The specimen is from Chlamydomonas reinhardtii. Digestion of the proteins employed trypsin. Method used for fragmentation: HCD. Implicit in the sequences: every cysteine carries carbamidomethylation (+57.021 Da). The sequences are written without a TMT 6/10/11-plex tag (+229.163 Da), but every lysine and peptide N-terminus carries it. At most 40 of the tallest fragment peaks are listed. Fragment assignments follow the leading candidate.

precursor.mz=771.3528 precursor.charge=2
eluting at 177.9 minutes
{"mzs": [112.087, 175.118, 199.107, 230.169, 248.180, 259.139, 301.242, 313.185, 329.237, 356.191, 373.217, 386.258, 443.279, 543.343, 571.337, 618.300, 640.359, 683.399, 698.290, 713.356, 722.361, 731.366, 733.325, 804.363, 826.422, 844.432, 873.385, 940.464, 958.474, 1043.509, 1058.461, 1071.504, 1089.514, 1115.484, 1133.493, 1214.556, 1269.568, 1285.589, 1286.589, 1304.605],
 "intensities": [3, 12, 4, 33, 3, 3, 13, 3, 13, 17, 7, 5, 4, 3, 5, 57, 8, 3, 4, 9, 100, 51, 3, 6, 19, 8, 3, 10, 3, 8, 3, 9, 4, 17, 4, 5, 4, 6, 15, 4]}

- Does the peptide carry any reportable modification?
  Yes. Mods: phosphorylation on S5.

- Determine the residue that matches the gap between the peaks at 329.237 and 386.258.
  The gap is 57.021, which matches glycine (G), residue mass 57.021.

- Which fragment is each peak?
  722.361	precursor-H3PO4²⁺
618.300	y(6)
230.169	cleaved tag
826.422	b(7)-H3PO4
1115.484	y(12)-H3PO4
356.191	y(3)-NH3
329.237	b(1)
301.242	a(1)
175.118	y(1)
940.464	b(9)-H3PO4
1071.504	b(10)-H3PO4
640.359	b(5)-H3PO4
373.217	y(3)
804.363	y(8)
571.337	b(4)
386.258	b(2)
443.279	b(3)
199.107	int. PT
259.139	y(2)-NH3
1058.461	y(11)-H3PO4
873.385	y(9)-H3PO4
543.343	a(4)
112.087	imm. R-NH3
733.325	y(7)

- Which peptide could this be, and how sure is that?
  VGGQS(ph)ADGGMPTR
Estimated confidence: 0.99

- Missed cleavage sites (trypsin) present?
  Count: 0.